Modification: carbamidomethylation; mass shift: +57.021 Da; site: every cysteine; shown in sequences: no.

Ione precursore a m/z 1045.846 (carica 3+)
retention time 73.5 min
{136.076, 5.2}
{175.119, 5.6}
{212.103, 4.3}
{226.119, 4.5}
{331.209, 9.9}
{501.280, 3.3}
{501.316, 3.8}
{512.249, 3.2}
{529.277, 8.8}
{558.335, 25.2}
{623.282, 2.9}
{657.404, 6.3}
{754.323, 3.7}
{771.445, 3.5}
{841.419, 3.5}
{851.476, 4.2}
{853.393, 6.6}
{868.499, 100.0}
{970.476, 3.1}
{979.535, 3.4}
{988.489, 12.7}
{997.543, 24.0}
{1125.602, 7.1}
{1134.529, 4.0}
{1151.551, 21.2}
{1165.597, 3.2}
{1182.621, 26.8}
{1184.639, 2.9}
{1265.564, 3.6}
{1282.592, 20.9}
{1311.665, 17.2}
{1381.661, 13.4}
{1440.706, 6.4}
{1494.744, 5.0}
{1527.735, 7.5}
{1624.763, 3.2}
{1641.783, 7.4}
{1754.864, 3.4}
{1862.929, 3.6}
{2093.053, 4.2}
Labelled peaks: y1 +R at 175.119 | y3 +GV at 331.209 | y5 +GI at 501.316 | y6 +G at 558.335 | y7 +V at 657.404 | y8 +N at 771.445 | y9 +P at 868.499 | y10 +E at 997.543 | y11 +Q at 1125.602 | y12 +G at 1182.621 | y13 +E at 1311.665 | y14 +E at 1440.706 | y15 +S at 1527.735 | y16 +N at 1641.783 | y17 +I at 1754.864 | b5 at 529.277 | b8 +PNT at 841.419 | b9 +F at 988.489 | b10 +Y at 1151.551 | b11 +M at 1282.592 | b12 +V at 1381.661 | b13 +I at 1494.744 | y9-NH3 at 851.476 | y10-H2O at 979.535 | y12-NH3 at 1165.597 | y16-NH3 at 1624.763 | b5-NH3 at 512.249 | b9-H2O at 970.476 | b10-NH3 at 1134.529 | b11-NH3 at 1265.564 | a5 at 501.280 | internal-PN at 212.103 | internal-PQ at 226.119 | internal-PNTFY at 623.282 | internal-PNTFYM at 754.323 | Y immonium at 136.076
Possible identities:
- VGPQFPNTFYMVINSEEGQEPNVGGIGVR	99%
Modified residues: none | Matched intensity: 96% | Cleavages seen: 20 of 28 | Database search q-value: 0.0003 | Order not shown by the fragments: V1-F5, P6-T8, G25-I26, G27-V28

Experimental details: Protease for the digest: trypsin. Instrument used: Orbitrap Exploris 480.